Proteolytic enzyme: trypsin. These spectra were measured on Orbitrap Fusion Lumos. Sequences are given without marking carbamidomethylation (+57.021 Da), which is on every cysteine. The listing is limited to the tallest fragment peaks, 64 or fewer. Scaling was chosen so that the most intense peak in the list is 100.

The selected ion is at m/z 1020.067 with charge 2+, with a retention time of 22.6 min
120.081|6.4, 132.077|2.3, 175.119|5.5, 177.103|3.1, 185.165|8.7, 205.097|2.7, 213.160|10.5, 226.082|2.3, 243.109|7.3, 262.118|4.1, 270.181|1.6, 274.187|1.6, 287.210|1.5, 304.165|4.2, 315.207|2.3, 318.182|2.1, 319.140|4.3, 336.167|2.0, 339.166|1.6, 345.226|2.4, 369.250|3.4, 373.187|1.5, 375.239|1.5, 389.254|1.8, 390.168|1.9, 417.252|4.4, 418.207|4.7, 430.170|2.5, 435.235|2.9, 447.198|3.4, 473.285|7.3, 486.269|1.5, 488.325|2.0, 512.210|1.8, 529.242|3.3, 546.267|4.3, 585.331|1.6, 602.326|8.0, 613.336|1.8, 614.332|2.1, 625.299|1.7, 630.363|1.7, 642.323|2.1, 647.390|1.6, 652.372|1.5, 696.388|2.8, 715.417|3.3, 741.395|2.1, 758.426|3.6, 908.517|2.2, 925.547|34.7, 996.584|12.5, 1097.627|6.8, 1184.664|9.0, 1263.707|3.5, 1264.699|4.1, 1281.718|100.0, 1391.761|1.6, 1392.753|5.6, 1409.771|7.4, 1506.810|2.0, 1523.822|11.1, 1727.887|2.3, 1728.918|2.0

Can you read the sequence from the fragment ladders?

The precursor m/z of 1020.067 at charge 2+ translates to a neutral mass of 2038.119 Da.

y series, reading in from the C-terminus, initial value water plus a proton (19.018):
y1 175.119: +156.101 = R
y2 274.187: +99.068 = V
y3 345.226: +71.039 = A
y4 473.285: +128.059 = Q
y5 602.326: +129.041 = E
y6 715.417: +113.091 = L/I
y8 925.547: +210.130 = a gap (could be L/I + P, in either order)
y9 996.584: +71.037 = A
y10 1097.627: +101.043 = T
y11 1184.664: +87.037 = S
y12 1281.718: +97.054 = P
y13 1409.771: +128.053 = Q
y14 1523.822: +114.051 = N
From the last y ion up to MH+: 515.30 = a gap, not read here

Starting from a proton (1.007), the b series reads from the N-terminus:
b2 213.160: +212.153 = a gap (could be L/I + V, in either order)
b ion 369.250: +156.090 = a gap (could be R, or G + V, in either order)
b ion 630.363: +261.113 = a gap (could be F + N, in either order)
b ion 758.426: +128.063 = Q

Given the precursor mass, the b ion at 369.250 and the y ion at 1523.822 break bonds that are 147.06 apart: F

These steps get as far as <gap 212.153><gap 156.090>FNQPSTA<gap 210.130>LEQAVR, leaving the gaps open. L = Leu or Ile.

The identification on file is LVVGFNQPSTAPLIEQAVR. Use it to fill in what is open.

LV accounts for the 212.153 gap (calc. 212.152).
VG accounts for the 156.090 gap (calc. 156.090).
PL accounts for the 210.130 gap (calc. 210.137).
Whole peptide: calculated 2038.121 Da, measured 2038.119.

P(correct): 99%
Peak annotations: 120.08: immonium F; 175.12: y1; 177.10: internal-GF-CO; 185.17: a2; 205.10: internal-GF; 213.16: b2; 243.11: internal-NQ; 262.12: internal-FN; 274.19: y2; 304.17: internal-VGF; 319.14: internal-GFN; 345.23: y3; 369.25: b4; 418.21: internal-VGFN; 447.20: internal-GFNQ; 473.29: y4; 602.33: y5; 613.34: b6-NH3; 630.36: b6; 652.37: internal-PLIEQA; 696.39: y13-H2O(2+); 715.42: y6; 741.40: b7-NH3; 758.43: b7; 908.52: y8-NH3; 925.55: y8; 996.58: y9; 1097.63: y10; 1184.66: y11; 1263.71: y12-H2O; 1264.70: y12-NH3; 1281.72: y12; 1391.76: y13-H2O; 1392.75: y13-NH3; 1409.77: y13; 1506.81: y14-NH3; 1523.82: y14; 1727.89: y16